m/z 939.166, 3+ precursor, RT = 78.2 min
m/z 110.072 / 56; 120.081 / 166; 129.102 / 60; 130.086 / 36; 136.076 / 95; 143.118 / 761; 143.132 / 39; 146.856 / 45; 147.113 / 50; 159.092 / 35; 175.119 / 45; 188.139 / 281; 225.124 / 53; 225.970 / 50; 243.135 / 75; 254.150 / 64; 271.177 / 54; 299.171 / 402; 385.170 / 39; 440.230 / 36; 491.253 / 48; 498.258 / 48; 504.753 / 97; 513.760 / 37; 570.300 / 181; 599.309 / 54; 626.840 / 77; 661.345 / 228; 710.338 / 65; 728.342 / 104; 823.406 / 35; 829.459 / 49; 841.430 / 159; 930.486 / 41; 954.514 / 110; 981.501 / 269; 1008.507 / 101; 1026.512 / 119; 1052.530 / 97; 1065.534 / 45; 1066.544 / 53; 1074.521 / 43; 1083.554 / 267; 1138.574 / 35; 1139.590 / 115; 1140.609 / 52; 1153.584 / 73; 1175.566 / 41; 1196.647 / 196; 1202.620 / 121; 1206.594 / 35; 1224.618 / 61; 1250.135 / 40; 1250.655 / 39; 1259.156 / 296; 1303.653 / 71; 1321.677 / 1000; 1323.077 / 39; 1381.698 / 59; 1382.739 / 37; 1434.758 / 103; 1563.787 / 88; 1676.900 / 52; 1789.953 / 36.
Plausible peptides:
- (cam)-IQPGETLTEILEIPATAPQELEHTK 0.30
- another sequence or form 0.70
Measured neutral mass: 2814.476 Da
Interpreted peaks: 147.113 [y1], 981.501 [y8], 491.253 [y8(2+)], 1052.530 [y9], 1153.584 [y10], 1224.618 [y11], 1321.677 [y12], 661.345 [y12(2+)], 1434.758 [y13], 1563.787 [y14], 1676.900 [y15], 1789.953 [y16], 1259.156 [y23(2+)], 299.171 [b2], 1026.512 [b9], 1139.590 [b10], 129.102 [y1-H2O], 130.086 [y1-NH3], 1206.594 [y11-H2O], 1303.653 [y12-H2O], 1250.135 [y23-H2O(2+)], 1250.655 [y23-NH3(2+)], 1008.507 [b9-H2O], 143.118 [a1], 271.177 [a2], 225.124 [internal-EI-H2O], 243.135 [internal-EI], 385.170 [internal-PGET], 498.258 [internal-PGETL], 110.072 [imm(H)]

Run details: Taxon: Scophthalmus maximus. The sample: material: liver lipid droplets; time: 48 hours post-injection; treatment: PBS injection (control). Proteins were subjected to digestion with trypsin. Data were collected with HCD fragmentation on Q Exactive HF.